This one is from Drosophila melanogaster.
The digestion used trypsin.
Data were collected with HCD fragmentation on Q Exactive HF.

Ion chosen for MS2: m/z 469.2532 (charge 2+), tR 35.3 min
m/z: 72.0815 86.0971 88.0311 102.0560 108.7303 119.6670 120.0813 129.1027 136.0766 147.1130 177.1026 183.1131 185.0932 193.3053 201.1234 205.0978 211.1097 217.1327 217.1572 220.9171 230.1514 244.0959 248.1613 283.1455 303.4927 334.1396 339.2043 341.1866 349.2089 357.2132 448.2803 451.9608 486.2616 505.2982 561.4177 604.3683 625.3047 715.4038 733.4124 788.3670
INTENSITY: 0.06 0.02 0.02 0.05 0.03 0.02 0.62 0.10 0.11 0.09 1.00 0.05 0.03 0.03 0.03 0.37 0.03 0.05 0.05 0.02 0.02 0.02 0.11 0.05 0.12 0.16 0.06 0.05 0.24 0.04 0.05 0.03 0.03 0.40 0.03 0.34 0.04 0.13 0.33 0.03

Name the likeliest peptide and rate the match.
GFEVGVTTK
Chance of being right: 99%

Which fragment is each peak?
ion	m/z
a2	177.10
immonium F	120.08
y5	505.30
b2	205.10
y6	604.37
y7	733.41
y3	349.21
b3	334.14
y7-H2O	715.40
y2	248.16
y1-H2O	129.10
y1	147.11
immonium V	72.08
immonium E	102.06
internal-VT-H2O	183.11
y4	448.28
internal-VGVT	357.21
internal-VT	201.12
y2-H2O	230.15

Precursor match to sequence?
The theoretical value, m/z 469.2531, yields a relative error of +0.2 ppm.

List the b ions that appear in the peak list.
b2 and b3.